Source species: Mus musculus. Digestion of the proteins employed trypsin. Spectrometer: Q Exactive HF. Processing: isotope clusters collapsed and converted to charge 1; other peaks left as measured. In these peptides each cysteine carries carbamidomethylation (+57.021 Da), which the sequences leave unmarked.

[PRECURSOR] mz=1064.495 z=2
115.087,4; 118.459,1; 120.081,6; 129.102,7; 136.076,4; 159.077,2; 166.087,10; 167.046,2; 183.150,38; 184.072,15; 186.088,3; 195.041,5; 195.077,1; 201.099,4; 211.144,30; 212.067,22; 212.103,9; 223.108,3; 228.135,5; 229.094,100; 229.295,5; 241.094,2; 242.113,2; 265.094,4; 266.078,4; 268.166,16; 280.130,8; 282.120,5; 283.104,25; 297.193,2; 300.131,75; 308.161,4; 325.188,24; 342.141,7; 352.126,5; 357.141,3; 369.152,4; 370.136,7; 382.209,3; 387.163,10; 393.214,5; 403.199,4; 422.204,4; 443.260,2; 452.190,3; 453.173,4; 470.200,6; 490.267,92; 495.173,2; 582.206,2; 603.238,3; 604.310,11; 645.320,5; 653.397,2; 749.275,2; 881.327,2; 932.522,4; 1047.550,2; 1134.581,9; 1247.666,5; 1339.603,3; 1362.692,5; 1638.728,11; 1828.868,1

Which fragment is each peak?
y1	166.087
y2	223.108
y3	280.130
y4	393.214
y5	490.267
y6	604.310
y9	932.522
y10	1047.550
y11	1134.581
y12	1247.666
y13	1362.692
y17	1828.868
b2	229.094
b3	300.131
b4	387.163
b6	603.238
b8	881.327
b15	1638.728
b2-17	212.067
b3-18	282.120
b3-17	283.104
b4-18	369.152
b4-17	370.136
b5-18	470.200
b7-17	749.275
a2	201.099
int AS	159.077
int PL-28	183.150
int NA	186.088
int PL	211.144
int NP	212.103
int IN	228.135
int PLG	268.166
int INP	325.188
int NPLG	382.209
int KSIN	443.260
int TDYD	495.173
F immonium	120.081
Y immonium	136.076

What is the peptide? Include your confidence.
NNASTDYDLSDKSINPLGGF (very strong, 99%)

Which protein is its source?
Large ribosomal subunit protein uL3 (Rpl3, P27659), residues 301 to 320 (not unique: other genes encoding it, 1).

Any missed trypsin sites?
The chain stayed uncut after K12, which makes 1.

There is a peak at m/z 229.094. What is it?
m/z 229.094 is assigned as b2, that is, the first 2 residues (NN), charge 1+.

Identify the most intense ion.
Assignment for m/z 229.094: b2, i.e. the first 2 residues (NN), charge 1+.